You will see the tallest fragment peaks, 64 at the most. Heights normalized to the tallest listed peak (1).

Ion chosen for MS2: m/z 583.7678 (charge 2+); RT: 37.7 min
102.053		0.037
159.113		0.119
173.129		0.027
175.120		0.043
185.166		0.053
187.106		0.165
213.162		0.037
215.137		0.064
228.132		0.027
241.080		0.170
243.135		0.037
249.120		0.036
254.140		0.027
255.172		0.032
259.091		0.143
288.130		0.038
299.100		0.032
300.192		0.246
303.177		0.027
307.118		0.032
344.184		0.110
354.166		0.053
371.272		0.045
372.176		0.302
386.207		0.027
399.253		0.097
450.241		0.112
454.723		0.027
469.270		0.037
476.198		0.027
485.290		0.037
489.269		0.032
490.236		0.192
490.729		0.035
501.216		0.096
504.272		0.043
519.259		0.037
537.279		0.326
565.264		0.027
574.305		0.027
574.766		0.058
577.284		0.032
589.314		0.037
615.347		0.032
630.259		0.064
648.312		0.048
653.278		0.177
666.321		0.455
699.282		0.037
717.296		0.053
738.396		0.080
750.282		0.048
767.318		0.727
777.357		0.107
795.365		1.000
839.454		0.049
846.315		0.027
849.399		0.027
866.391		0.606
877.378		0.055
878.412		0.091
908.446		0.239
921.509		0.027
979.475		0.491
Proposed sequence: (ac)-SEIEESFQR
Probability correct: 0.99
Calculated mass: 1165.5251 Da; Error: -3.5 ppm; Matched intensity: 48%; Cleavages seen: 8 of 8; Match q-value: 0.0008; Protein: Dynein light chain roadblock (Tb09.211.4920, Q38D18); Residues the ladder does not order: none
Ions assigned: 175.120 -> y1; 303.177 -> y2; 450.241 -> y3; 537.279 -> y4; 666.321 -> y5; 795.365 -> y6; 908.446 -> y7; 454.723 -> y7++; 519.259 -> y8++; 259.091 -> b2; 372.176 -> b3; 501.216 -> b4; 630.259 -> b5; 717.296 -> b6; 648.312 -> y5-H2O; 777.357 -> y6-H2O; 241.080 -> b2-H2O; 354.166 -> b3-H2O; 699.282 -> b6-H2O; 102.053 -> a1; 344.184 -> a3; 574.766 -> precursor-H2O++; 215.137 -> internal EI-CO; 243.135 -> internal EI

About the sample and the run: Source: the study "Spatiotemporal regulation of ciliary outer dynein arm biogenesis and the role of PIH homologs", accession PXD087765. Sampled organism(s): Trypanosoma brucei. Experimental condition: genotype: PIH1D1 RNAi knockdown. The peptides come from proteins digested with trypsin. MS/MS acquired on TripleTOF 5600.